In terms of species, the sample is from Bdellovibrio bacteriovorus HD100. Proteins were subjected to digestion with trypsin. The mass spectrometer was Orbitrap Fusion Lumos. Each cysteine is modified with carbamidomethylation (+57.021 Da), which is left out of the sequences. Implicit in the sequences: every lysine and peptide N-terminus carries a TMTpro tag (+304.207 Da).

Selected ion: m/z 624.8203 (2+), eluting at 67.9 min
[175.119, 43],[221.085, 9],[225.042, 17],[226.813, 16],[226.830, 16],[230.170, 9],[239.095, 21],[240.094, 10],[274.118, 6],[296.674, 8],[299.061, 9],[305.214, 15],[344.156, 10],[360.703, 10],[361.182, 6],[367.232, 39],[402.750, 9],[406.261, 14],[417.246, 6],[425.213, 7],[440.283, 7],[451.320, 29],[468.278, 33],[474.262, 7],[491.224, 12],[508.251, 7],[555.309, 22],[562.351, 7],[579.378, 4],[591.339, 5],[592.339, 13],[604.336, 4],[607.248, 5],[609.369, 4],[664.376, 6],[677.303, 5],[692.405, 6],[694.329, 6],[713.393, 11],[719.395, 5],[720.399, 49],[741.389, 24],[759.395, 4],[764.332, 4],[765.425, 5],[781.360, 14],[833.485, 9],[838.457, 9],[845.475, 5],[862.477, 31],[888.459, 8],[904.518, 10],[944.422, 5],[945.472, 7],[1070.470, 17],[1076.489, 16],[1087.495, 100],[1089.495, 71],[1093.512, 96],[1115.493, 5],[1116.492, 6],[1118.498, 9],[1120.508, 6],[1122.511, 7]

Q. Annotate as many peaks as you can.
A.
ion	m/z
y1+	175.12
y3+	361.18
y4+	508.25
y5+	694.33
y6+	781.36
b1+	468.28
b2+	555.31
b3+	741.39
b4+	888.46
b5+	945.47
y3-NH3+	344.16
y4-NH3+	491.22
y5-NH3+	677.30
y6-NH3+	764.33
a1+	440.28
a3+	713.39
tag ion	305.21

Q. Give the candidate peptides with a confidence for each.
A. YSWFGER, probability 0.99

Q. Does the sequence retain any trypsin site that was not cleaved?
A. There are none.

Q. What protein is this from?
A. Thiol-disulfide oxidoreductase (yuxK, Q6ML07), residues 114 to 120.